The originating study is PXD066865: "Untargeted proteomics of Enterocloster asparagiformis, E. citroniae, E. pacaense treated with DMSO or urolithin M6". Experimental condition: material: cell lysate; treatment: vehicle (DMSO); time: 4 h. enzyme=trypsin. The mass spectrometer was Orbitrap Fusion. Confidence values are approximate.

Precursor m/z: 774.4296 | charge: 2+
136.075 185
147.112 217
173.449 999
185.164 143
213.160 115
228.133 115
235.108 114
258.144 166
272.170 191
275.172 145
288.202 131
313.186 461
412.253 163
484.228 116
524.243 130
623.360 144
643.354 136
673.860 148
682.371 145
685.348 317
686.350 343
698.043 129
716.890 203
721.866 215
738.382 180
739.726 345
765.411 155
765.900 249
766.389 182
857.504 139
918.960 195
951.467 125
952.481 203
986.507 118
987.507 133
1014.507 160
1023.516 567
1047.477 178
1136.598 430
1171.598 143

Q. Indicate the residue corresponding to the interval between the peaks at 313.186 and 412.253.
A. Observed 99.067, residue mass 99.068, matched to valine (V).

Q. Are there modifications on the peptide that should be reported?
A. No modifications to list.

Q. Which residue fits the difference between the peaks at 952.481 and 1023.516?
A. That is a gap of 71.035, so it matches alanine (A) (residue mass 71.037).

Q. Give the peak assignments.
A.
- y2, 272.17
- b3, 313.19
- b4, 412.25
- y5, 623.36
- y12-NH3^2, 673.86
- y12^2, 682.37
- y6, 738.38
- p-H2O^2, 765.41
- y8, 952.48
- y9, 1023.52
- y10, 1136.60

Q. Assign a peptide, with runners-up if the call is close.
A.
1) LAQVLADVDIHTPR: almost certain

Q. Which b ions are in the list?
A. b3 and b4.